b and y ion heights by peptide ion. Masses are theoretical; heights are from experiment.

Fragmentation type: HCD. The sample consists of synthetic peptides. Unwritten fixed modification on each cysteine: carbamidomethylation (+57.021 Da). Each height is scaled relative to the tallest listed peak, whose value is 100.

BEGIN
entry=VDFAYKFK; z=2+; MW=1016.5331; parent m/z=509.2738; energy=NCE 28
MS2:
(147.113;87) y1
(215.103;62) b2
(294.181;21) y2
(362.171;19) b3
(402.226;72) y6++
(459.740;31) y7++
(585.340;44) y4
(656.377;59) y5
(803.445;100) y6
(918.472;84) y7
END

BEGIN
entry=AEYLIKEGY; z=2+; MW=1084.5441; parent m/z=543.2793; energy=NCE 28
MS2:
(182.081;12) y1
(201.087;77) b2
(239.103;5) y2
(361.708;2) y6++
(364.150;46) b3
(368.145;4) y3
(443.239;17) y7++
(477.234;15) b4
(496.240;59) y4
(590.318;4) b5
(609.324;100) y5
(722.408;59) y6
(847.456;3) b7
(885.472;88) y7
(904.477;6) b8
(1014.514;2) y8
END

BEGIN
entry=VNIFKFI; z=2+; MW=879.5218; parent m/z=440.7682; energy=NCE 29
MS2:
(132.102;16) y1
(214.119;100) b2
(279.170;15) y2
(327.203;14) b3
(407.265;40) y3
(554.334;60) y4
(667.418;43) y5
(749.434;8) b6
(781.461;38) y6
END

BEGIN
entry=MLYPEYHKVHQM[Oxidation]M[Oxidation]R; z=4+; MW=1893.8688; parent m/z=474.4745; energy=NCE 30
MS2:
(175.119;2) y1
(245.132;15) b2
(366.848;1) y8+++
(367.657;4) y5++
(408.195;2) b3
(417.191;2) y6++
(421.202;3) y9+++
(464.217;1) y10+++
(476.236;4) b11+++
(481.239;6) y7++
(496.568;100) y11+++
(549.768;12) y8++
(550.922;22) y12+++
(597.248;5) y4
(631.300;20) y9++
(695.821;17) y10++
(713.850;2) b11++
(734.307;6) y5
(744.348;47) y11++
(825.879;2) y12++
(833.376;4) y6
(961.471;2) y7
END

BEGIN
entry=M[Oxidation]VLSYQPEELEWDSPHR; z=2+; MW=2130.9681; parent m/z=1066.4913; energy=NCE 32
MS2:
(175.119;6) y1
(247.111;32) b2
(360.195;38) b3
(409.231;8) y3
(447.227;8) b4
(496.263;34) y4
(610.291;2) b5
(611.290;6) y5
(697.820;3) y11++
(738.349;3) b6
(797.369;12) y6
(926.411;7) y7
(943.439;1) y15++
(1039.496;9) y8
(1168.538;5) y9
(1297.581;3) y10
(1394.634;100) y11
(1522.692;14) y12
(1685.755;12) y13
(1772.787;14) y14
(1885.871;4) y15
END

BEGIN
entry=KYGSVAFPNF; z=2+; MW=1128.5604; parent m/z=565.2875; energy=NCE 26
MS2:
(166.086;17) y1
(280.129;8) y2
(377.182;65) y3
(425.727;4) b8++
(436.219;1) b4
(482.748;2) b9++
(524.250;12) y4
(535.287;6) b5
(606.325;18) b6
(753.393;100) b7
(850.446;6) b8
(964.489;24) b9
END

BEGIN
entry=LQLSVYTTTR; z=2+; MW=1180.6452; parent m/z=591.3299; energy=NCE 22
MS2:
(242.150;96) b2
(276.167;2) y2
(355.234;23) b3
(377.214;3) y3
(442.266;5) b4
(470.759;3) y8++
(478.262;9) y4
(534.788;10) y9++
(541.334;5) b5
(641.325;35) y5
(704.398;1) b6
(740.394;15) y6
(827.426;55) y7
(940.510;100) y8
(1068.568;1) y9
END

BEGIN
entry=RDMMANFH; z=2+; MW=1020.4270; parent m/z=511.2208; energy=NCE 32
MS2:
(156.077;100) y1
(272.135;4) b2
(303.145;15) y2
(403.176;3) b3
(417.188;3) y3
(534.216;9) b4
(605.253;13) b5
(719.296;59) b6
(866.365;29) b7
END

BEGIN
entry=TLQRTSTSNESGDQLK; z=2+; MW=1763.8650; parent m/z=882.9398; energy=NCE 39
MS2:
(147.113;39) y1
(215.139;12) b2
(260.197;23) y2
(388.255;8) y3
(499.299;12) b4
(559.775;6) b10++
(600.346;6) b5
(647.336;9) y6
(687.378;7) b6
(788.426;12) b7
(875.458;12) b8
(989.501;25) b9
(1118.544;34) b10
(1205.576;6) b11
(1262.597;8) b12
(1377.624;100) b13
(1505.683;15) b14
END

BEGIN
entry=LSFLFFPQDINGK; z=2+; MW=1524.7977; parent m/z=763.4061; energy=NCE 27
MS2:
(201.123;5) b2
(204.134;3) y2
(318.177;7) y3
(348.192;28) b3
(386.203;3) y7++
(431.261;4) y4
(459.738;2) y8++
(461.276;10) b4
(546.288;4) y5
(589.814;2) y10++
(608.344;9) b5
(663.348;3) y11++
(674.347;3) y6
(755.413;6) b6
(771.400;100) y7
(918.468;69) y8
(1065.536;63) y9
(1178.620;14) y10
(1325.689;4) y11
(1412.721;2) y12
END